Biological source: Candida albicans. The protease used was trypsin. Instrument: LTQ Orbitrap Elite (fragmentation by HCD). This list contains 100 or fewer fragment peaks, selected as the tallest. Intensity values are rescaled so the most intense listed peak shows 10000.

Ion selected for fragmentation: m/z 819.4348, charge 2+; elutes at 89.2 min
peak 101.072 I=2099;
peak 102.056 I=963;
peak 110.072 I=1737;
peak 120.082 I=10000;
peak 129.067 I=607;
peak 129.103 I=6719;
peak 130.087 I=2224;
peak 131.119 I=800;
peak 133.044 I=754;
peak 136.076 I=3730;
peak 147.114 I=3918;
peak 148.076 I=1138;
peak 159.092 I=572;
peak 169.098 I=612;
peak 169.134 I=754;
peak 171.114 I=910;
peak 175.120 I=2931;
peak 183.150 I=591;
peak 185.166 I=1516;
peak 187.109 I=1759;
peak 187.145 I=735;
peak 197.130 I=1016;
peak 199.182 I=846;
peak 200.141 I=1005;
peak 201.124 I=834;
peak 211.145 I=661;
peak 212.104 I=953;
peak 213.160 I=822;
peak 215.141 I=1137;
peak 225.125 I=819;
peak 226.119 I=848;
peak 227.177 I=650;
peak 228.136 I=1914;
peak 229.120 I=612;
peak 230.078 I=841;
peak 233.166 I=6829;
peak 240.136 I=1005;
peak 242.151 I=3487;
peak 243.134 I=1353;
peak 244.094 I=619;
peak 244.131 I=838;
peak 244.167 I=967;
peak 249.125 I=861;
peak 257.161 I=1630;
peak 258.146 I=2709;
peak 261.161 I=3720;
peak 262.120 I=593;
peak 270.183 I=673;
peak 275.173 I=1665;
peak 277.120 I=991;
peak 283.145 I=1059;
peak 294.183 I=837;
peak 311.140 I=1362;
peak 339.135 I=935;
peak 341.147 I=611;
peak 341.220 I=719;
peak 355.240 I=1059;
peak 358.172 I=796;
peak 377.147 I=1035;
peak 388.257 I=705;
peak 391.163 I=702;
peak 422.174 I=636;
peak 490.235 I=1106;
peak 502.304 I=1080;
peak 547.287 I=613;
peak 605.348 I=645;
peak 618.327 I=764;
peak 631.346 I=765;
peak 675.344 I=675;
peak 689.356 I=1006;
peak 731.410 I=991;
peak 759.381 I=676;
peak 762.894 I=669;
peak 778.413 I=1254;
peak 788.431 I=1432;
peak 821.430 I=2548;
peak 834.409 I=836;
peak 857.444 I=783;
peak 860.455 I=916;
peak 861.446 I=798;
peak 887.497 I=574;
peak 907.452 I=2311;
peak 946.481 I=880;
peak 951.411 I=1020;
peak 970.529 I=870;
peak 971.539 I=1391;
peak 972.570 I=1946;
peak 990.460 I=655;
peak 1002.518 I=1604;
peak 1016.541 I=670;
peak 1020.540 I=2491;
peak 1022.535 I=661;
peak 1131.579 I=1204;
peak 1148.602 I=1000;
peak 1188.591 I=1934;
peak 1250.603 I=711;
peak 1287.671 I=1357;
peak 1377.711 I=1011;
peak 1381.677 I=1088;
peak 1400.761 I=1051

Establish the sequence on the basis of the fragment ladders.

At charge 2+, a precursor m/z of 819.4348 gives a neutral mass of 1636.855 Da.

y ladder from the C-terminus, baseline water + proton = 19.018:
y1 147.114: +128.096 = K
y2 275.173: +128.059 = Q
y3 388.257: +113.084 = L/I
y4 502.304: +114.047 = N
y5 631.346: +129.042 = E
y6 778.413: +147.067 = F
y7 907.452: +129.039 = E
y8 1020.540: +113.088 = L/I
y(n) 1377.711: +357.171 = a gap that this step does not resolve
Taking the last y ion from MH+ leaves 260.15 = a mass that would fit F + L/I

b ladder (N-terminus first), start = proton (1.007):
b2 261.161: +260.154 = a mass that would fit F + L/I
b4 490.235: +229.074 = a mass that would fit D + N
b5 618.327: +128.092 = K
b6 731.410: +113.083 = L/I
b7 860.455: +129.045 = E
b(n) 1250.603: +390.148 = a gap that this step does not resolve
From the last b ion up to MH+ less water: 369.25 = a gap that this step does not resolve

Result: [260.154 Da][229.074 Da]KLEFENLQK, incomplete where a mass is shown. Mass does not tell L from I, so L stands for either.

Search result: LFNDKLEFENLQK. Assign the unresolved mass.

260.154: LF, 260.152 by calculation
229.074: ND, 229.070 by calculation
Its calculated mass is 1636.846 Da, and the precursor gives 1636.855.

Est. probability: 99%
Ion assignments:
147.114,y1
275.173,y2
388.257,y3
502.304,y4
631.346,y5
778.413,y6
907.452,y7
1020.540,y8
1377.711,y11
689.356,y11++
762.894,y12++
261.161,b2
490.235,b4
618.327,b5
731.410,b6
860.455,b7
1250.603,b10
129.103,y1-H2O
130.087,y1-NH3
257.161,y2-H2O
258.146,y2-NH3
233.166,a2
358.172,internal NDK
377.147,internal FND
391.163,internal FEN
101.072,imm. Q
102.056,imm. E
120.082,imm. F